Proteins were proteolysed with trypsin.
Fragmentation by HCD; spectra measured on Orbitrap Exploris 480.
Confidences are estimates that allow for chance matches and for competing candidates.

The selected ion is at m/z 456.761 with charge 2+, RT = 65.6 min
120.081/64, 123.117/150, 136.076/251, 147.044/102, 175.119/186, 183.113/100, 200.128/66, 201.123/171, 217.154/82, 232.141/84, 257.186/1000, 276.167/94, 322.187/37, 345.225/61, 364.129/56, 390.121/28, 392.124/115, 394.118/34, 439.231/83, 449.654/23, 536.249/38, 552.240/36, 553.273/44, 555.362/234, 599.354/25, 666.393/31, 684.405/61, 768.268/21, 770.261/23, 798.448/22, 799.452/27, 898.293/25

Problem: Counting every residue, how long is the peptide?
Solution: Number of residues: 8.

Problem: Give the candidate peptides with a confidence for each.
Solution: EVEPLLGR, probability 99%

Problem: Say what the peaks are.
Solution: 175.12 -> y_1; 201.12 -> a_2; 232.14 -> y_2; 345.23 -> y_3; 555.36 -> y_5; 666.39 -> y_6-H2O; 684.41 -> y_6

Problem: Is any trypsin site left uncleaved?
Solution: None were missed.

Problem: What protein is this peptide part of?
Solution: DNA-directed RNA polymerase III subunit RPC1 (POLR3A, O14802), residues 206 to 213.

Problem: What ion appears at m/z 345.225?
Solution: That peak, m/z 345.225, is y_3: the last 3 residues (LGR), charge 1+.